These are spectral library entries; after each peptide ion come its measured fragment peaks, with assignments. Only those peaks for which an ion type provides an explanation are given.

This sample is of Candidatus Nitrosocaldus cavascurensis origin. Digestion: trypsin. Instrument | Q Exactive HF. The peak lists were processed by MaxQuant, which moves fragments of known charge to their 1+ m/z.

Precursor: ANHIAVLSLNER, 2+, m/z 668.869
110.071 205 imm H
171.113 22 internal AV
173.128 26 internal LS-CO
175.119 96 y1
183.113 30 internal LS-H2O
186.087 18 b2
201.123 38 internal LS
223.155 93 internal HI-CO
251.150 90 internal HI
252.109 23 internal NH
305.135 127 b3-H2O
306.119 131 b3-NH3
323.146 616 b3
408.235 57 a4
419.202 60 b4-NH3
436.230 141 b4
490.239 29 b5-NH3
507.267 83 b5
531.288 18 y4
606.334 39 b6
618.320 129 y5
731.404 228 y6
830.471 248 y7
901.509 999 y8
1014.592 353 y9
1151.652 166 y10
Estimated confidence: 99%